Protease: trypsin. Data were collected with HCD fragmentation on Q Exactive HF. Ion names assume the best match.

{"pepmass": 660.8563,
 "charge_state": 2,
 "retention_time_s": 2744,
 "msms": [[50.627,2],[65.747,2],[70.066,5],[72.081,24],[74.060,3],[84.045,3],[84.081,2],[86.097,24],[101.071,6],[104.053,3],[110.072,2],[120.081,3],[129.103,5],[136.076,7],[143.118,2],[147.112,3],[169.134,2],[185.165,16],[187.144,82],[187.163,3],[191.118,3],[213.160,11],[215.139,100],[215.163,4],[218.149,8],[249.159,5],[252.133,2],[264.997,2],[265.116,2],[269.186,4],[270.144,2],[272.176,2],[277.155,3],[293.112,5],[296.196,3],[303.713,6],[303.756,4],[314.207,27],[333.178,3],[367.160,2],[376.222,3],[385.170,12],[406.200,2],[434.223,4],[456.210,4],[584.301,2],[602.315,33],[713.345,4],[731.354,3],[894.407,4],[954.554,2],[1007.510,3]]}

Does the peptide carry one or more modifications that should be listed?
None to report.

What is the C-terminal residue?
K, that is, lysine.

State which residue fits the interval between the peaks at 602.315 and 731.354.
Gap: 129.039 | Match: glutamate (E) | Residue mass: 129.043

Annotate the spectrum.
147.112 = y1 +K | 218.149 = y2 +A | 333.178 = y3 +D | 434.223 = y4 +T | 602.315 = y6 +PA | 731.354 = y7 +E | 894.407 = y8 +Y | 1007.510 = y9 +L | 215.139 = b2 +TL | 314.207 = b3 +V | 129.103 = y1-H2O | 584.301 = y6-H2O | 713.345 = y7-H2O | 296.196 = b3-H2O | 74.060 = a1 | 187.144 = a2 | 185.165 = int. LV-CO | 213.160 = int. LV | 249.159 = int. LY-CO | 252.133 = int. PAT-H2O | 265.116 = int. YE-CO | 270.144 = int. PAT | 277.155 = int. LY | 293.112 = int. YE | 376.222 = int. VLY | 385.170 = int. PATD | 456.210 = int. PATDA | 70.066 = immonium P | 72.081 = immonium V | 84.045 = immonium E-H2O | 84.081 = immonium K-NH3 | 86.097 = immonium L/I | 136.076 = immonium Y

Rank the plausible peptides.
1. TLVLYEPATDAK, probability 0.99

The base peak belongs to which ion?
m/z 215.139 is assigned as b2, that is, the first 2 residues (TL), charge 1+.